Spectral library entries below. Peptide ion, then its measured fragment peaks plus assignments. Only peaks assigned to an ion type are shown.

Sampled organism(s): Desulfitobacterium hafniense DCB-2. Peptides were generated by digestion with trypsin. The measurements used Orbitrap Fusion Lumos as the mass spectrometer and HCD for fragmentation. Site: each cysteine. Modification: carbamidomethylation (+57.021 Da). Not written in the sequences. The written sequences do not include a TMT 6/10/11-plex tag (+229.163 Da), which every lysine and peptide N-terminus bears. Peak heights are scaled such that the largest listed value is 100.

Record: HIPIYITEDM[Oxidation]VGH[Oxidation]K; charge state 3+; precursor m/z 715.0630
[110.072, 24] imm H
[136.076, 36] imm Y
[183.150, 9] internal IP-CO
[197.130, 4] internal IT-H2O
[211.145, 8] internal IP
[215.140, 5] internal IT
[230.171, 52] intact tag
[231.099, 4] internal TE
[263.071, 5] internal DM[Oxidation]
[289.188, 19] b3++
[339.236, 6] a1
[345.731, 12] b4++
[346.126, 8] internal TED
[367.231, 58] b1
[374.210, 8] internal PIY
[376.278, 32] y1
[427.261, 5] b5++
[427.764, 6] b5++ isotope
[452.320, 9] a2
[480.316, 100] b2
[512.305, 15] y2-NH3
[529.334, 7] y2
[586.354, 48] y3
[685.422, 28] y4
[690.454, 34] b4
[768.459, 9] y5-CH4SO
[825.521, 7] a5
[853.517, 28] b5
[883.489, 9] y6-CH4SO
[1012.534, 5] y7-CH4SO
[1113.577, 9] y8-CH4SO
Certainty: probable

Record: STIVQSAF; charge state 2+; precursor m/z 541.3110
[101.071, 7] imm Q
[120.081, 17] imm F
[159.077, 4] internal SA
[166.087, 23] y1
[188.104, 1] internal QS-CO
[198.088, 16] internal QS-H2O
[216.099, 2] internal QS
[228.135, 4] internal VQ
[230.171, 5] intact tag
[237.124, 6] y2
[289.209, 1] a1
[317.204, 5] b1
[390.257, 4] a2
[400.242, 4] b2-H2O
[418.252, 34] b2
[434.205, 1] y4-H2O
[503.342, 19] a3
[513.326, 7] b3-H2O
[531.337, 100] b3
[602.410, 7] a4
[630.405, 64] b4
[730.469, 4] a5
[758.464, 16] b5
[817.501, 2] a6
[827.486, 16] b6-H2O
[845.496, 5] b6
Certainty: confident

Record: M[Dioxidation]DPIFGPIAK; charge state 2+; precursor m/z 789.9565
[230.171, 100] intact tag
[376.278, 49] y1
[393.203, 14] b1
[447.316, 21] y2
[508.230, 84] b2
[605.282, 13] b3
[657.453, 12] y4
[690.373, 16] a4
[714.474, 25] y5
[718.369, 22] b4
[837.444, 8] a5
[861.544, 24] y6
[865.435, 11] b5
[922.458, 12] b6
[1071.681, 26] y8
Certainty: probable